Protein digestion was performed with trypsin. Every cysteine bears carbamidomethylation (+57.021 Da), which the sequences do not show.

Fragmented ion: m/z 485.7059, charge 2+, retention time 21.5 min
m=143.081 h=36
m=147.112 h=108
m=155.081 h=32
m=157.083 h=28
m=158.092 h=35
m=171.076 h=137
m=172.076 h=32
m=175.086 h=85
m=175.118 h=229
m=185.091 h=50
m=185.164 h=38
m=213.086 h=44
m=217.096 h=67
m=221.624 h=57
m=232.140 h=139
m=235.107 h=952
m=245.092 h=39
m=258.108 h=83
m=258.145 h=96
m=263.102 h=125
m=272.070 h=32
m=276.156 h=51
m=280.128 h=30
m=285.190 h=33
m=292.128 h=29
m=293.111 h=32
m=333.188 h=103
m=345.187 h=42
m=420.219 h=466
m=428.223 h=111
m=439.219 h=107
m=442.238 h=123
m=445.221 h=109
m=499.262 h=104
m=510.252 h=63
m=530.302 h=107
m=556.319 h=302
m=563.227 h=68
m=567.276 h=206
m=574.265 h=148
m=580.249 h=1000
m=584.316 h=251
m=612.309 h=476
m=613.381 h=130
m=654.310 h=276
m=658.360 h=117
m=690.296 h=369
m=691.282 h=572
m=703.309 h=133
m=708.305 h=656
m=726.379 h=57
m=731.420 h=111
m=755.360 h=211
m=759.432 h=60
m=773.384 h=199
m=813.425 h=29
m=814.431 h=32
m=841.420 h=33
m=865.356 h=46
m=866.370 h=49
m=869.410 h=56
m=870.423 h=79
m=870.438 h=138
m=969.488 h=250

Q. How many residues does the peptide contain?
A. Residues: 8.

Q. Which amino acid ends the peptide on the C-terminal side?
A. Arginine [R].

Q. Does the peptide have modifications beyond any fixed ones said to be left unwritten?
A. Negative.

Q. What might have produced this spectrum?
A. DFQCSTGR (99%)

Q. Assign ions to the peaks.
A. {"y1": 175.118, "y2": 232.140, "y3": 333.188, "y4": 420.219, "y5": 580.249, "y6": 708.305, "b2": 263.102, "y1-NH3": 158.092, "y5-NH3": 563.227, "y6-H2O": 690.296, "y6-NH3": 691.282, "b2-H2O": 245.092, "a2": 235.107}

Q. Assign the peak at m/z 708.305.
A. The peak at m/z 708.305 is y6: the last 6 residues (QCSTGR), charge 1+.

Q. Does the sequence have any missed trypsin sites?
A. None were missed.

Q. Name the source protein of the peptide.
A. Complement component C9 (C9, P02748), residues 104 to 111.

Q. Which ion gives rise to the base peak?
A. The identity of the m/z 580.249 peak is y5: the last 5 residues (CSTGR), charge 1+.